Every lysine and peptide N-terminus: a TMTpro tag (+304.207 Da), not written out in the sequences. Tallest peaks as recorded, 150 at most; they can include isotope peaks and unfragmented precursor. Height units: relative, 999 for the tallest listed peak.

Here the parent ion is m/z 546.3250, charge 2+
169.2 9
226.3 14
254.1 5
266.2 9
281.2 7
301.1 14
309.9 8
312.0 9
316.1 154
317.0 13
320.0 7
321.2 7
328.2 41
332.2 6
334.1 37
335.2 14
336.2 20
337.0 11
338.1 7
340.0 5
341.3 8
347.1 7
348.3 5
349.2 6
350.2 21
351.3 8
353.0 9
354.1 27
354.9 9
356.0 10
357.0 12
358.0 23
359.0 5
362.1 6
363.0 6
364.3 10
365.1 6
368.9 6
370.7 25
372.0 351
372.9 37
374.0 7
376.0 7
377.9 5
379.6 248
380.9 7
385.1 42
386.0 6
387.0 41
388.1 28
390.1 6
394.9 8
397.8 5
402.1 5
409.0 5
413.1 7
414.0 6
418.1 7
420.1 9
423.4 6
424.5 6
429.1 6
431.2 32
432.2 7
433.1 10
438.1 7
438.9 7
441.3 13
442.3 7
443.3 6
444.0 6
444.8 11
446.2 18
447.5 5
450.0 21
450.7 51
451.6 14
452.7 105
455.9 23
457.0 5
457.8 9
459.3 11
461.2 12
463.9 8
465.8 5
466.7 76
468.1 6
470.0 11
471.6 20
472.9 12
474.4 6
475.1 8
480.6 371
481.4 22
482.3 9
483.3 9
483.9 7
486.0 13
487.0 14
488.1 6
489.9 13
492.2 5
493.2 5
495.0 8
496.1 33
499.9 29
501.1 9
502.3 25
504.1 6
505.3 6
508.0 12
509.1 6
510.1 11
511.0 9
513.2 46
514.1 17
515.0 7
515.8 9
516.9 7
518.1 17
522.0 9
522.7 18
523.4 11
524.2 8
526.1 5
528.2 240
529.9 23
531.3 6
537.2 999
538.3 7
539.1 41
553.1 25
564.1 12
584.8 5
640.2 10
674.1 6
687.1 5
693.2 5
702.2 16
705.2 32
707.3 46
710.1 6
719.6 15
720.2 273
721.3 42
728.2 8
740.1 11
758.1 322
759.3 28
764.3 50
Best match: FSPAGPVL
Confidence in the match: likely, 65%
Other possibilities: n/a
Fragment ions:
ion	m/z
y(3)	328.2
y(4)	385.1
y(4) 13C	386.0
p-H2O²⁺	537.2
b(2)	539.1
b(4)	707.3
b(5)	764.3

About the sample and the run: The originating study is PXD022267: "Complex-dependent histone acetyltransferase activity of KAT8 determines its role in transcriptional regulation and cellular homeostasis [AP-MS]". Material from Homo sapiens was analysed. The sample: strain: THP-1; material: cells, anti-FLAG immunoprecipitate; treatment: anti-FLAG pull-down; mixed bait: parental, FLAG-KANSL2, FLAG-KANSL3, FLAG-KAT8. The protein sample was treated with trypsin for digestion. Instrument used: Orbitrap Fusion Lumos. Fragmentation used: CID. Fragment m/z values are accurate only to about 0.5.